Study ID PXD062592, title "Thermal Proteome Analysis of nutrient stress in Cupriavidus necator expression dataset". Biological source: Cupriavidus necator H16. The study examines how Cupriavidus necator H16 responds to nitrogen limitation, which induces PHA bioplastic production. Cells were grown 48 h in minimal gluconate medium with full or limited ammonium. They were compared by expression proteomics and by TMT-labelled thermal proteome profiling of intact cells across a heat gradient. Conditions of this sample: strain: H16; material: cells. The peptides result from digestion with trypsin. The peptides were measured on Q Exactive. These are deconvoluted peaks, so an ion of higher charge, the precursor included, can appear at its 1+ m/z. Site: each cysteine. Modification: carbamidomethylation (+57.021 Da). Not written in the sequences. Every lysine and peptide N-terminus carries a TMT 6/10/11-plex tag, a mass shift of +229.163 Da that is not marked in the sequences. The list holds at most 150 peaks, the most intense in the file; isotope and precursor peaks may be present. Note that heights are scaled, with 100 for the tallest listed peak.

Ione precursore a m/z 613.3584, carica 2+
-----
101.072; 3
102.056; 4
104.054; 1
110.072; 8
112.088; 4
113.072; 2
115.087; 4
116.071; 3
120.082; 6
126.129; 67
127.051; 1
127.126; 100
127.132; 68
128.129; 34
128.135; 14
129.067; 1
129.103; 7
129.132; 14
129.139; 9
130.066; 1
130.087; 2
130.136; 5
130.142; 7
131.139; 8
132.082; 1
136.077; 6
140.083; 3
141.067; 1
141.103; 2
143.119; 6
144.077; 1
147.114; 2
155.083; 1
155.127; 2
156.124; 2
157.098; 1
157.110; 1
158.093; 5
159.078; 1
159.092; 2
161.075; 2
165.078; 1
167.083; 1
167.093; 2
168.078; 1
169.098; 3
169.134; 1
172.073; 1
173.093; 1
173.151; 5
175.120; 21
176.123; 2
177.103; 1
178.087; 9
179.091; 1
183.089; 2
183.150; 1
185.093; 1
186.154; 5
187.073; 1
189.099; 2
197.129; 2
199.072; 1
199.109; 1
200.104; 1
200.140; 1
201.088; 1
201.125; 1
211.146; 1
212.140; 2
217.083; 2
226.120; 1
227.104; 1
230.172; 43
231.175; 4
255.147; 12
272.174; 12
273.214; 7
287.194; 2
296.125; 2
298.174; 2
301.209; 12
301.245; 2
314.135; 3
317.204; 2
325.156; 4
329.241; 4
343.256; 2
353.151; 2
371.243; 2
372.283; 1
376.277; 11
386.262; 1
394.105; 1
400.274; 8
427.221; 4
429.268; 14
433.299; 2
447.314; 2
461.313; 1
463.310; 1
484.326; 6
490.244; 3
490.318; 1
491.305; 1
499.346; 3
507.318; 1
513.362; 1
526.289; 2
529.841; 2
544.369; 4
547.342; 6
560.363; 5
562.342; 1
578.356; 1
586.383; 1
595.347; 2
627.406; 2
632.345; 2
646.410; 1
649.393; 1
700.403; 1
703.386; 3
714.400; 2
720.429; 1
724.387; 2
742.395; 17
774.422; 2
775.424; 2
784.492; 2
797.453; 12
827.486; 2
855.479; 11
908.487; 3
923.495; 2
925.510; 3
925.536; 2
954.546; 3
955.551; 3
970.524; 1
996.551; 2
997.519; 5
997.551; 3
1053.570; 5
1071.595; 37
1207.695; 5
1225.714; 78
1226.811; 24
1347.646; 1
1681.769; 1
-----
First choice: AQPSELVPR
P(correct): 0.99
Not ruled out: none
Modifications: only the fixed ones
Formula: C51[13C]4H93N14[15N]O16
Backbone bonds with an ion: 7 of 8
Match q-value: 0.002
Protein match: Alanine--tRNA ligase (alaS, Q0K823)
Residues: 722-730
Protein's organism: Cupriavidus necator
Measured neutral mass: 1224.702 Da
Ion assignments: Imm-Q (101.072), Imm-E (102.056), Imm-R-17 (112.088), tag reporter (126.129), tag reporter (127.126), tag reporter (127.132), tag reporter (128.129), tag reporter (128.135), tag reporter (129.132), tag reporter (129.139), tag reporter (130.136), tag reporter (130.142), tag reporter (131.139), y(1)-18 (157.110), y(1)-17 (158.093), y(1) (175.120), y(1) iso1 (176.123), cleaved tag (230.172), cleaved tag iso1 (231.175), y(2)-17 (255.147), y(2) (272.174), a(1) (273.214), PSE-18 internal (296.125), b(1) (301.209), PSE internal (314.135), y(3) (371.243), PSEL internal (427.221), b(2) (429.268), y(4) (484.326), PSELV internal (526.289), b(4)-18 (595.347), y(6) (700.403), a(5) (714.400), b(5)-18 (724.387), b(5) (742.395), y(7) (797.453), a(6) (827.486), b(6) (855.479), y(8)-17 (908.487), y(8) (925.510), b(7) (954.546), parent (1225.714)